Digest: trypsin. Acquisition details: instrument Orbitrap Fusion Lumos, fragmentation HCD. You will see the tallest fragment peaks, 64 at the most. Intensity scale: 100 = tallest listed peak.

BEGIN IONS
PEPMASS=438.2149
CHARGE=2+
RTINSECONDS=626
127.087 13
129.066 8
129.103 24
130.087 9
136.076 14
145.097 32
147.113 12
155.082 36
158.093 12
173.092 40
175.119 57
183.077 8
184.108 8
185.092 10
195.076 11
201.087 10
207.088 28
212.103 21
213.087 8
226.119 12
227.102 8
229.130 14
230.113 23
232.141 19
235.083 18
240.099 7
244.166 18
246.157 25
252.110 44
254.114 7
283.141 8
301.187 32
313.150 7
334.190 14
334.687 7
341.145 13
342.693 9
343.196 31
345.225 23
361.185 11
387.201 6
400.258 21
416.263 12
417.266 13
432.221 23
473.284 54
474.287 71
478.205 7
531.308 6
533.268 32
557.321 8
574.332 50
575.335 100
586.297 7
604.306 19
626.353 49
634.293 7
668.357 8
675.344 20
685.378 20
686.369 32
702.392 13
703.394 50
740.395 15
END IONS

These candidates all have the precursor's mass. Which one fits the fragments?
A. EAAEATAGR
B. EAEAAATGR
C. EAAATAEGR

The answer is EAAATAEGR, option C.

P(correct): 0.99
Peak assignments: y1-NH3 158.093, a2 173.092, y1 175.119, b2-H2O 183.077, b2 201.087, y2 232.141, b3-H2O 254.114, y3 361.185, y4 432.221, y5 533.268, y6-H2O 586.297, y6 604.306, y7 675.344
Looks chimeric with: ATQTGAVAR, charge 2, m/z 437.74; its peaks: y2 246.157, y3 345.225, y4 416.263, y5 473.284, y6 574.332, y7 702.392